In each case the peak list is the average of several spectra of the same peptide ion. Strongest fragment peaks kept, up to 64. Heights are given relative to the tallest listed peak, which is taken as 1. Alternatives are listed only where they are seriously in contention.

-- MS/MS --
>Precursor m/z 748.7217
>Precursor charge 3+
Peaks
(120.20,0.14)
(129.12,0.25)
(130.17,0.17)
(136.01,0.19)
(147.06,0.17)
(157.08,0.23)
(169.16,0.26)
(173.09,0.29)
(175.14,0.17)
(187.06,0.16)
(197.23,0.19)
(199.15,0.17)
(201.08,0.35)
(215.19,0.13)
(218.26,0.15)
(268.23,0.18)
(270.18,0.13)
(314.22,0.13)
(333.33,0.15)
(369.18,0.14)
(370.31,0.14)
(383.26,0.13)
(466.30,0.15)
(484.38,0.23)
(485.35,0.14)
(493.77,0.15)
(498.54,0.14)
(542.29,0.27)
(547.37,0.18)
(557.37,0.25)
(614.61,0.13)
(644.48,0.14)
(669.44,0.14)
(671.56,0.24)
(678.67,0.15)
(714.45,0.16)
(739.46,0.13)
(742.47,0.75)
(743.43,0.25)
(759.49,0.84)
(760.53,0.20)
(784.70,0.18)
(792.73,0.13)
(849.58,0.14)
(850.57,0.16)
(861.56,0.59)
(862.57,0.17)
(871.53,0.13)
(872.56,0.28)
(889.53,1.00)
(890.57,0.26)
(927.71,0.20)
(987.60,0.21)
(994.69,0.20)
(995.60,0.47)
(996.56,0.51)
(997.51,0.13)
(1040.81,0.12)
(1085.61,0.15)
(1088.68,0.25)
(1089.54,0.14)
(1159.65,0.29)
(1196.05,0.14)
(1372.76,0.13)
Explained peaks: 120.20 immonium F, 147.06 y1, 218.26 y2, 333.33 y3, 493.77 b9^2, 547.37 y5, 557.37 b5, 669.44 y13-H2O^2, 678.67 y13^2, 714.45 a7, 742.47 b7, 759.49 y7, 760.53 y7 iso1, 849.58 b16^2, 861.56 a8, 871.53 b8-H2O, 872.56 y8, 889.53 b8, 890.57 b8 iso1, 987.60 y9, 1040.81 b20-H2O^2, 1085.61 b10, 1088.68 y10, 1089.54 y10 iso1, 1159.65 y11, 1372.76 b13
Proposed sequence: RVVSDGQFPVATDIPDTLDAK
How sure: near certain
Could also be: none in contention
Elemental formula: C98H158N26O34
Cleavages seen: 13 of 20
Order not shown by the fragments: R1-D5, G6-Q7, P15-D16, T17-L18

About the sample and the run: The sample is from Zea mays. The peptide ions were fragmented by HCD. Fragment m/z values are accurate only to about 0.5.